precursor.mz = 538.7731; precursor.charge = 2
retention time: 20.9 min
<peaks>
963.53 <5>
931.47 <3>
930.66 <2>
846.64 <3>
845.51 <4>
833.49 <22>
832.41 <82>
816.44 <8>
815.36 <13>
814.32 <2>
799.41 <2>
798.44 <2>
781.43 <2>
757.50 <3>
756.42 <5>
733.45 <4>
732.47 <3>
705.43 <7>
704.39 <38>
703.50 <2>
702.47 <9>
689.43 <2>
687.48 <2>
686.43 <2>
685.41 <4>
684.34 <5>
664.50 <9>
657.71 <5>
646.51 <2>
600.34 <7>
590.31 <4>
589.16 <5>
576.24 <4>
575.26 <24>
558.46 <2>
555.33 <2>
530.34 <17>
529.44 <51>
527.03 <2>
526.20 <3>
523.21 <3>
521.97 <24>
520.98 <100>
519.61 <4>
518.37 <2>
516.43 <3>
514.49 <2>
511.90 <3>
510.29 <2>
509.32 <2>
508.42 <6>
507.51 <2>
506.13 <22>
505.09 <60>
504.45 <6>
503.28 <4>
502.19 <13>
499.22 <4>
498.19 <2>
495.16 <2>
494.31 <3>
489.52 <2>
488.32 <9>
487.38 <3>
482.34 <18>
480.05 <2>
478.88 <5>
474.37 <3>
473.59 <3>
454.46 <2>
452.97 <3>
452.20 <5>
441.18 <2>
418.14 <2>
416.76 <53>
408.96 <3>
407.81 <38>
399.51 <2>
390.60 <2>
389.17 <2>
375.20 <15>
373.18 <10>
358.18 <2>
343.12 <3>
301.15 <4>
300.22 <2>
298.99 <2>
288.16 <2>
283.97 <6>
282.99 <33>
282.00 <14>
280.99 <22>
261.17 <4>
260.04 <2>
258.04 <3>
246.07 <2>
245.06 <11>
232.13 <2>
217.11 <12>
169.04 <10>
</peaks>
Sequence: LMQESLNNK - 0.99
Calculated mass: 1075.5332 Da
Precursor mass error: -1.4 ppm
Intensity explained: 48%
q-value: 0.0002
Fragment assignments: 217.11 a2+; 245.06 b2+; 261.17 y2+; 373.18 b3+; 375.20 y3+; 407.81 y7-H2O++; 416.76 y7++; 482.34 y8++; 488.32 y4+; 489.52 y4+ isotope; 502.19 b4+; 503.28 b4+ isotope; 529.44 parent-H2O++; 575.26 y5+; 576.24 y5+ isotope; 589.16 b5+; 684.34 b6-H2O+; 702.47 b6+; 703.50 b6+ isotope; 704.39 y6+; 705.43 y6+ isotope; 798.44 b7-H2O+; 815.36 y7-NH3+; 832.41 y7+; 833.49 y7+ isotope; 963.53 y8+

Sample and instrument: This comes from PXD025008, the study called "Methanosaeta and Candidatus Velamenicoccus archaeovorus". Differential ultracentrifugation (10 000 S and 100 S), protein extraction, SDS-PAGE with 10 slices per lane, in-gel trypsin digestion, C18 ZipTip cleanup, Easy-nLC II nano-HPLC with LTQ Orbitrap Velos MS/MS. Sample details: run type: fraction series; organism: Methanosaeta and Candidatus Velamenicoccus archaeovorus (enrichment culture); material: cells; medium: methanogenic medium with limonene as carbon source; extract: 10 000 S pellet (10kS cells); fraction: gel slice 01. Protease: trypsin. The fragmentation method was CID, and the measurements were made on LTQ Orbitrap Velos. Fragment masses are of low resolution, good to about 0.5 m/z.